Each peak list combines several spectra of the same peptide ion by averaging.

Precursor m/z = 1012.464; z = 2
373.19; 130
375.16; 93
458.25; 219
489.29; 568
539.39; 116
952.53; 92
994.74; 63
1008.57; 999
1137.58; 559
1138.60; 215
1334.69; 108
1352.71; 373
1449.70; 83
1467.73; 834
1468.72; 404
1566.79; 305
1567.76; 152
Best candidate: LASGEVDQSEGSFLDDAQR, 90%
Modified residues: none; Chemical formula: C83H130N24O35; Calculated mass: 2022.9130 Da; Bond coverage: 6 of 18; Residues the ladder does not order: L1-E5, Q8-S9, G11-D15, D16-R19
Fragment ions: b(5) at 458.25, y(4) at 489.29, b(6)-H2O at 539.39, y(9) at 1008.57, y(10) at 1137.58, y(10) isotope at 1138.60, y(12)-H2O at 1334.69, y(12) at 1352.71, y(13)-H2O at 1449.70, y(13) at 1467.73, y(13) isotope at 1468.72, y(14) at 1566.79, y(14) isotope at 1567.76

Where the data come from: Species of origin: Zea mays. The method of fragmentation was HCD. Fragments were measured at unit resolution, so match them within 0.5 m/z.